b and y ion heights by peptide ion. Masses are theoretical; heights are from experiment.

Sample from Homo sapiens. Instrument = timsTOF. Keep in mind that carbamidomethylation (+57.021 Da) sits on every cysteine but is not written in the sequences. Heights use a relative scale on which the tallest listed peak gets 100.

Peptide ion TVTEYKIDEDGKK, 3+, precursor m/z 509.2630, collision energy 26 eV
<peaks>
275.208: 12 (y2+)
288.653: 10 (y5++)
302.171: 11 (b3+)
332.229: 4 (y3+)
447.256: 7 (y4+)
466.756: 7 (y8++)
540.266: 11 (b9++)
548.288: 19 (y9++)
576.299: 4 (y5+)
612.809: 24 (y10++)
663.333: 100 (y11++)
691.326: 11 (y6+)
712.867: 9 (y12++)
804.410: 6 (y7+)
932.505: 7 (y8+)
1095.568: 7 (y9+)
</peaks>

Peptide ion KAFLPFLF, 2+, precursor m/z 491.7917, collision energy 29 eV
<peaks>
279.170: 67 (y2+)
347.208: 43 (b3+)
460.292: 26 (b4+)
523.292: 49 (y4+)
557.345: 35 (b5+)
704.413: 100 (b6+)
817.497: 44 (b7+)
</peaks>

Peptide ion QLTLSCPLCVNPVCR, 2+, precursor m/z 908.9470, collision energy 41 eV
<peaks>
242.150: 62 (b2+)
335.150: 38 (y2+)
343.198: 91 (b3+)
456.282: 42 (b4+)
531.271: 54 (y4+)
645.314: 44 (y5+)
703.344: 73 (b6+)
744.382: 71 (y6+)
904.413: 40 (y7+)
1017.497: 43 (y8+)
1114.550: 100 (y9+)
1274.580: 35 (y10+)
1361.612: 32 (y11+)
</peaks>

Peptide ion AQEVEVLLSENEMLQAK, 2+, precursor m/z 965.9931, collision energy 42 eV
<peaks>
329.146: 50 (b3+)
346.208: 58 (y3+)
459.293: 37 (y4+)
557.257: 87 (b5+)
590.333: 62 (y5+)
656.325: 100 (b6+)
769.409: 67 (b7+)
833.419: 45 (y7+)
882.493: 59 (b8+)
962.461: 48 (y8+)
969.525: 45 (b9+)
1049.493: 91 (y9+)
1162.577: 86 (y10+)
1275.661: 50 (y11+)
1374.730: 45 (y12+)
</peaks>

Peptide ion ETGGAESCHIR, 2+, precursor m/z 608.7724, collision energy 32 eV
<peaks>
288.119: 86 (b3+)
416.178: 69 (b5+)
425.262: 46 (y3+)
545.220: 52 (b6+)
585.293: 48 (y4+)
672.325: 100 (y5+)
801.367: 91 (y6+)
872.404: 43 (y7+)
929.342: 39 (b9+)
929.426: 48 (y8+)
986.447: 21 (y9+)
</peaks>

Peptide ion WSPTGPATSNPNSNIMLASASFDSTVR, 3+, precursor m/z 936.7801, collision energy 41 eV
<peaks>
274.187: 82 (y2+)
375.235: 100 (y3+)
472.219: 45 (b4+)
485.235: 59 (y9++)
529.241: 52 (b5+)
577.294: 52 (y5+)
577.296: 23 (y11++)
626.293: 59 (b6+)
697.330: 35 (b7+)
724.362: 82 (y6+)
798.378: 71 (b8+)
811.394: 95 (y7+)
882.432: 61 (y8+)
885.410: 57 (b9+)
905.444: 60 (y17++)
969.464: 30 (y9+)
999.453: 53 (b10+)
1040.501: 90 (y10+)
1153.585: 39 (y11+)
1284.625: 46 (y12+)
1297.581: 52 (b13+)
1411.624: 83 (b14+)
1524.708: 35 (b15+)
</peaks>

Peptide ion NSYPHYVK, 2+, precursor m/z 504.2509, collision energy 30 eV
<peaks>
246.181: 17 (y2+)
365.146: 21 (b3+)
409.245: 11 (y3+)
546.303: 10 (y4+)
643.356: 100 (y5+)
762.321: 21 (b6+)
806.420: 19 (y6+)
861.389: 7 (b7+)
893.452: 14 (y7+)
</peaks>

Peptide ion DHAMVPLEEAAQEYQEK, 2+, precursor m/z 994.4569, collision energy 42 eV
<peaks>
253.093: 88 (b2+)
455.171: 66 (b4+)
554.239: 100 (b5+)
893.419: 36 (b8+)
895.416: 27 (y7+)
1022.461: 86 (b9+)
1434.675: 24 (y12+)
</peaks>

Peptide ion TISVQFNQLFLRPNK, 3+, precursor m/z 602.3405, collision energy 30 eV
<peaks>
215.139: 47 (b2+)
302.171: 56 (b3+)
314.200: 15 (y5++)
358.208: 45 (y3+)
514.310: 54 (y4+)
565.327: 41 (y9++)
627.394: 36 (y5+)
638.862: 45 (y10++)
702.891: 32 (y11++)
752.425: 50 (y12++)
774.462: 33 (y6+)
790.409: 33 (b7+)
795.941: 100 (y13++)
852.483: 65 (y14++)
887.546: 37 (y7+)
1015.605: 19 (y8+)
1031.552: 47 (b9+)
1129.648: 17 (y9+)
1276.716: 30 (y10+)
</peaks>